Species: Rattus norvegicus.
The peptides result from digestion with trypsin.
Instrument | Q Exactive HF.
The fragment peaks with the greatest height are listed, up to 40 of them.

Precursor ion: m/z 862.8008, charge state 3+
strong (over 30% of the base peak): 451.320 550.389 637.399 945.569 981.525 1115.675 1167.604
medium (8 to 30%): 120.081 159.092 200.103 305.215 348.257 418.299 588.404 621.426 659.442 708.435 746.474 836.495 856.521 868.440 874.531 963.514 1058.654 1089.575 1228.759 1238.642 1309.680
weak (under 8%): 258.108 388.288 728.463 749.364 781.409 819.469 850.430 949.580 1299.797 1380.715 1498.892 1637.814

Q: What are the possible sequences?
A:
  [+304.2071]-TM[+15.9949]LDSLWAAAQELQAWK[+304.2071] [high, 99%]

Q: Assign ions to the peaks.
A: 451.320 is y1; 981.525 is b6; 637.399 is y2; 1167.604 is b7; 1238.642 is b8; 159.092 is imm. W; 708.435 is y3; 868.440 is b5; 1309.680 is b9; 963.514 is b6-H2O; 836.495 is y4; 305.215 is tag ion; 200.103 is internal AQ; 1380.715 is b10; 949.580 is y5; 781.409 is b4; 258.108 is internal QE; 819.469 is y4-NH3; 850.430 is b5-H2O; 1637.814 is b12

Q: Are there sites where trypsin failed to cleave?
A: Count: 0.

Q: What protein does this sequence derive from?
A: Triokinase/FMN cyclase (Tkfc, Q4KLZ6), residues 494 to 510.